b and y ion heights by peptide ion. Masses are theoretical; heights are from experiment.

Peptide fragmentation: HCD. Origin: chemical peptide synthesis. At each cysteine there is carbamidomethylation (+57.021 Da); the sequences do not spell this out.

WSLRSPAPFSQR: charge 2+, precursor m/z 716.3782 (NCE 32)
175.119;80(y1) 274.119;20(b2) 303.178;7(y2)
387.203;4(b3) 390.210;6(y3) 445.230;4(y8²⁺)
448.243;10(b8²⁺) 521.777;5(b9²⁺) 523.281;7(y9²⁺)
537.278;5(y4) 543.304;44(b4) 579.823;13(y10²⁺)
623.339;8(y11²⁺) 630.336;25(b5) 634.331;35(y5)
705.368;9(y6) 798.426;63(b7) 802.421;100(y7)
889.453;78(y8) 1042.547;31(b9) 1129.579;12(b10)
1257.637;25(b11)

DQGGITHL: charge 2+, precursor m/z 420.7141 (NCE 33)
132.102;7(y1) 242.150;2(y4²⁺) 244.093;43(b2)
269.161;100(y2) 270.661;1(y5²⁺) 299.171;1(y6²⁺)
301.114;5(b3) 358.136;1(b4) 370.208;86(y3)
483.293;8(y4) 540.314;17(y5) 597.336;70(y6)

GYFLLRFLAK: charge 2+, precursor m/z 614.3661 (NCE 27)
147.113;54(y1) 218.150;63(y2) 221.092;27(b2)
331.234;7(y3) 368.160;52(b3) 375.719;6(b6²⁺)
430.789;19(y7²⁺) 449.253;7(b7²⁺) 478.302;12(y4)
481.245;13(b4) 504.324;90(y8²⁺) 505.795;2(b8²⁺)
541.313;2(b9²⁺) 585.855;13(y9²⁺) 594.329;3(b5)
634.404;27(y5) 747.488;57(y6) 750.430;23(b6)
860.572;62(y7) 897.498;24(b7) 1007.640;53(y8)
1010.582;84(b8) 1081.619;100(b9)

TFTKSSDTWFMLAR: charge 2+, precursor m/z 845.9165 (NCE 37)
175.119;24(y1) 246.156;8(y2) 249.123;35(b2)
350.171;2(b3) 359.240;5(y3) 490.281;9(y4)
565.298;6(b5) 637.349;14(y5) 671.335;7(y11²⁺)
823.428;17(y6) 924.476;63(y7) 1039.503;16(y8)
1126.535;37(y9) 1213.567;100(y10) 1341.662;20(y11)
1442.710;14(y12)

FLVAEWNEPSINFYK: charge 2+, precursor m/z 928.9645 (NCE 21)
147.113;13(y1) 261.160;65(b2) 310.176;19(y2)
360.228;37(b3) 431.265;22(b4) 457.245;14(y3)
560.308;33(b5) 571.287;29(y4) 746.387;20(b6)
749.354;7(y12²⁺) 798.888;16(y13²⁺) 860.430;12(b7)
868.456;100(y7) 989.473;34(b8) 997.499;31(y8)
1111.542;53(y9) 1286.642;8(b11) 1297.621;51(y10)
1426.664;21(y11) 1497.701;26(y12) 1596.769;8(y13)

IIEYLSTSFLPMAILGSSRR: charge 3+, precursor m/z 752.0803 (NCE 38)
175.119;22(y1) 227.175;79(b2) 356.218;41(b3)
519.281;12(b4) 544.306;47(y10²⁺) 562.306;7(y5)
600.848;18(y11²⁺) 632.365;3(b5) 674.382;16(y12²⁺)
675.390;9(y6) 717.898;33(y13²⁺) 768.422;33(y14²⁺)
811.938;100(y15²⁺) 868.480;58(y16²⁺) 950.011;58(y17²⁺)
990.551;4(y9) 1014.533;73(y18²⁺) 1071.075;5(y19²⁺)
1087.604;40(y10) 1200.688;4(y11) 1466.760;4(b13)

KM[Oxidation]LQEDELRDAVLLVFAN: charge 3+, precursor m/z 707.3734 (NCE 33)
133.061;58(y1) 204.098;35(y2) 276.138;4(b2)
351.166;14(y3) 389.222;1(b3) 450.235;2(y4)
580.292;1(b9²⁺) 637.806;3(b10²⁺) 646.323;1(b5)
673.324;10(b11²⁺) 722.859;51(b12²⁺) 761.350;2(b6)
779.401;99(b13²⁺) 835.943;100(b14²⁺) 885.477;46(b15²⁺)
959.011;5(b16²⁺)

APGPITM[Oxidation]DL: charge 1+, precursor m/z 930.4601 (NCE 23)
169.097;1(b2) 394.164;5(y3) 436.255;44(b5)
495.212;17(y4) 537.303;18(b6) 684.339;26(b7)
705.349;36(y6) 762.370;100(y7) 799.365;36(b8)
859.423;37(y8)

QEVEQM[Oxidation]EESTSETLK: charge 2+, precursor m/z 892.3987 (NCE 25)
147.113;22(y1) 258.108;84(b2) 260.197;21(y2)
357.177;73(b3) 361.245;40(y3) 486.219;38(b4)
490.287;20(y4) 577.319;39(y5) 585.763;5(y10²⁺)
614.278;14(b5) 649.793;59(y11²⁺) 678.367;36(y6)
714.314;36(y12²⁺) 761.313;13(b6) 763.848;56(y13²⁺)
765.399;84(y7) 828.369;5(y14²⁺) 890.356;11(b7)
894.441;66(y8) 1019.399;10(b8) 1023.484;96(y9)
1170.519;100(y10) 1207.478;6(b10) 1298.578;71(y11)
1423.553;2(b12) 1427.621;83(y12) 1526.689;52(y13)
1637.685;2(b14) 1655.732;4(y14)

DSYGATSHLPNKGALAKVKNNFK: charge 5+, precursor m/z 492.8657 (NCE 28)
147.113;19(y1) 203.066;38(b2) 294.181;5(y2)
375.219;6(y6²⁺) 439.938;8(y12³⁺) 510.303;58(y14³⁺)
522.267;7(y4) 547.998;15(y15³⁺) 566.846;9(y10²⁺)
593.684;17(y16³⁺) 595.356;50(y11²⁺) 622.695;30(y17³⁺)
650.362;20(y5) 656.378;72(y18³⁺) 680.057;36(y19³⁺)
699.064;100(y20³⁺) 749.430;6(y6) 764.952;21(y14²⁺)
821.494;12(y15²⁺)

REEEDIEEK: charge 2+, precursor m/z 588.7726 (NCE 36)
147.113;26(y1) 276.155;12(y2) 286.151;2(b2)
405.198;7(y3) 415.194;5(b3) 518.282;5(y4)
544.236;6(b4) 659.263;100(b5) 772.347;28(b6)
901.390;45(b7) 1030.432;13(b8)

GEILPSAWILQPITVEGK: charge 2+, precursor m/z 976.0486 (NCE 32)
147.113;2(y1) 187.071;22(b2) 204.134;9(y2)
300.155;100(b3) 333.177;10(y3) 413.239;11(b4)
432.245;8(y4) 510.292;2(b5) 533.293;14(y5)
597.324;2(b6) 642.372;1(y11²⁺) 646.377;1(y6)
668.361;18(b7) 743.430;70(y7) 769.932;13(y14²⁺)
826.475;4(y15²⁺) 871.488;14(y8) 967.525;7(b9)
984.572;28(y9) 1080.609;3(b10) 1097.656;16(y10)
1208.667;1(b11) 1283.736;13(y11) 1354.773;3(y12)
1441.805;3(y13) 1538.858;20(y14) 1651.942;1(y15)

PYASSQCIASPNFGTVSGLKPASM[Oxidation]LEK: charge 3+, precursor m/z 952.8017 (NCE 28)
147.113;18(y1) 261.123;91(b2) 332.160;82(b3)
419.193;47(b4) 506.225;20(b5) 588.818;9(y11²⁺)
623.307;9(y5) 634.283;21(b6) 638.352;10(y12²⁺)
790.921;13(y15²⁺) 791.397;100(y7) 794.314;20(b7)
896.469;96(y17²⁺) 907.398;42(b8) 919.492;22(y8)
939.985;65(y18²⁺) 975.504;85(y19²⁺) 978.435;50(b9)
1032.046;45(y20²⁺) 1065.467;43(b10) 1089.597;24(y10)
1112.061;23(y21²⁺) 1176.629;62(y11) 1298.641;15(y25²⁺)
1433.767;18(y14)

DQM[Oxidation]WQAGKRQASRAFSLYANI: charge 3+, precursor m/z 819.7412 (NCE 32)
132.102;37(y1) 159.095;8(immonium W) 244.093;100(b2)
246.145;79(y2) 317.182;12(y3) 391.128;51(b3)
480.245;3(y4) 577.208;5(b4) 812.950;7(y14²⁺)
815.897;3(b14²⁺) 841.460;15(y15²⁺) 876.979;34(y16²⁺)
941.008;28(y17²⁺) 989.489;38(b17²⁺) 1034.048;53(y18²⁺)
1071.021;38(b18²⁺) 1106.539;50(b19²⁺) 1107.565;40(y19²⁺)